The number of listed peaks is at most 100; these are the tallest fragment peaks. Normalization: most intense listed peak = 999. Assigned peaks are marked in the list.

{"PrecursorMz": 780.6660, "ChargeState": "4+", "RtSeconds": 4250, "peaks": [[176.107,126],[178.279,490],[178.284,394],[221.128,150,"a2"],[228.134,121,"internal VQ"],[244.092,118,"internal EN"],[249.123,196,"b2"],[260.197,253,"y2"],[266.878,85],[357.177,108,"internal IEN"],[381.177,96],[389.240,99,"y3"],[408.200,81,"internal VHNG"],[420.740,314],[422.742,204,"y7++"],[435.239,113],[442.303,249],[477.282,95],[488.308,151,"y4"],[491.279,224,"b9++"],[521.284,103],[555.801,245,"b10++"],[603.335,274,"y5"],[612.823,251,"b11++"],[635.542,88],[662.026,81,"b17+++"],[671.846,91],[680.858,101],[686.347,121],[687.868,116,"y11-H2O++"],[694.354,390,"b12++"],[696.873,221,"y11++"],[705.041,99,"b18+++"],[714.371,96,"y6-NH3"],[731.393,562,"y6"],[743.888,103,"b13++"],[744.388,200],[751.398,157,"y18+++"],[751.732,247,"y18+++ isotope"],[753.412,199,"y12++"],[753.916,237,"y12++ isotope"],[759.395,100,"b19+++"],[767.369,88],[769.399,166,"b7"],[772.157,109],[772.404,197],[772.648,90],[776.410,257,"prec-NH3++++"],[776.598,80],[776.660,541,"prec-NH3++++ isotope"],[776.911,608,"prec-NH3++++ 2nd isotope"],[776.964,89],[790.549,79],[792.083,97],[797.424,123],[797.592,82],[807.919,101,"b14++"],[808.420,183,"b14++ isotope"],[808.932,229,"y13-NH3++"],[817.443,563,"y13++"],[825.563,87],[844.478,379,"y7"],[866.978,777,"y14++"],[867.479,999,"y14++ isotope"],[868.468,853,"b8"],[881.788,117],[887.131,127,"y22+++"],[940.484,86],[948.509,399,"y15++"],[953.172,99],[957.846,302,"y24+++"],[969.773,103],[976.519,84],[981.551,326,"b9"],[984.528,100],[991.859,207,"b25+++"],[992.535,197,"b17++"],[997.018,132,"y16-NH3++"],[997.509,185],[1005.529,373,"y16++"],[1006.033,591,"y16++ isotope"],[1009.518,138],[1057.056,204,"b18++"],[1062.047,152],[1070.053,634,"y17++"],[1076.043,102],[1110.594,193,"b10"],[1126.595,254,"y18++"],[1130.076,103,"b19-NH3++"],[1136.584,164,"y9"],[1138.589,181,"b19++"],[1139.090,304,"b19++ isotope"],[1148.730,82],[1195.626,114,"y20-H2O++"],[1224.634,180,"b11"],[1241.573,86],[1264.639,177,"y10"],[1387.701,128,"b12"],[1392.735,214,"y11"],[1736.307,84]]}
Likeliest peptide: FTLVHNGVIENYVQLKQEYLQDVELK
ID confidence: confident, 99%
Elemental formula: C143H223N35O43
Precursor error: +0.3 ppm
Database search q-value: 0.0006
Organism: Bacillus subtilis
Observed mass: 3118.635 Da

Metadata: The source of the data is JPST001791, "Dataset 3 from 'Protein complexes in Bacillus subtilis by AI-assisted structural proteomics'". The specimen is from Bacillus subtilis subsp. subtilis str. 168. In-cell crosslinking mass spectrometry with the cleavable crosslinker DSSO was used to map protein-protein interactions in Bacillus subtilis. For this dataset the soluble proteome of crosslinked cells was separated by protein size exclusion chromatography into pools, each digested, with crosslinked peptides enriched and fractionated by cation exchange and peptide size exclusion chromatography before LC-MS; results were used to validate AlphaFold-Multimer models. Sample details: strain: 168; material: cells, soluble proteome; treatment: in-cell crosslinking with DSSO; extract: crosslinked peptides enriched by cation exchange and size exclusion chromatography. The proteins were cleaved with trypsin. Instrument used: Orbitrap Fusion Lumos.